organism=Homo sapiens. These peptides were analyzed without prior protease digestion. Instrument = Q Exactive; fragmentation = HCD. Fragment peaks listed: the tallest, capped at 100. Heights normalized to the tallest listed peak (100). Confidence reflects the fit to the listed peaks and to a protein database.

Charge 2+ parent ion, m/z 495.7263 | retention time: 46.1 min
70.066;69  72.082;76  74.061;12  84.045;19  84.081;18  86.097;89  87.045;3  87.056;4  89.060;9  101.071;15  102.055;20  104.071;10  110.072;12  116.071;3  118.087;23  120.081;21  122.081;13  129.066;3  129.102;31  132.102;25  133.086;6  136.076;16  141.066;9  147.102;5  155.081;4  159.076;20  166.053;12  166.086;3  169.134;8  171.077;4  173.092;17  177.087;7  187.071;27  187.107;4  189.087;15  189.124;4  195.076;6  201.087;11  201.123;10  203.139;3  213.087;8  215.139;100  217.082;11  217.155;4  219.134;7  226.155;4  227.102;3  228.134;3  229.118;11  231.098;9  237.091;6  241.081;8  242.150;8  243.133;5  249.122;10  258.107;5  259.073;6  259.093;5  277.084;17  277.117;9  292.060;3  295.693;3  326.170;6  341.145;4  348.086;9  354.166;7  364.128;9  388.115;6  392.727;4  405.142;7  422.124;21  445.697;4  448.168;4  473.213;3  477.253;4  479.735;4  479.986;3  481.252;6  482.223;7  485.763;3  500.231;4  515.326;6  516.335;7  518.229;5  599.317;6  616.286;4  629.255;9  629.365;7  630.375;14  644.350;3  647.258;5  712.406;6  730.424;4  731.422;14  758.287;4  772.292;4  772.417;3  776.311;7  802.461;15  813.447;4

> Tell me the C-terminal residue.
That is valine (V).

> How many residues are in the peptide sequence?
Residue count: 8.

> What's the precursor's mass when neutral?
Neutral mass = 2 × (m/z − 1.00728) = 989.438 Da.

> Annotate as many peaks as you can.
m/z 70.066: P immonium
m/z 72.082: V immonium
m/z 84.045: E-H2O immonium
m/z 86.097: L/I immonium
m/z 101.071: Q immonium
m/z 102.055: a1
m/z 118.087: y1
m/z 215.139: y2
m/z 231.098: a2
m/z 241.081: b2-H2O
m/z 259.093: b2
m/z 326.170: y3-H2O
m/z 354.166: b3-H2O
m/z 405.142: QM[Oxidation]E internal
m/z 473.213: y4-H2O
m/z 482.223: b4-H2O
m/z 500.231: b4
m/z 518.229: ELQM[Oxidation] internal
m/z 629.255: b5-H2O
m/z 647.258: b5
m/z 776.311: b6

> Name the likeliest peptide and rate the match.
EELQM[Oxidation]EPV (99%)

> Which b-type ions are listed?
b2, b4, b5 and b6.

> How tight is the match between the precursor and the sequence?
Error +0.5 ppm vs. calculated m/z 495.7261.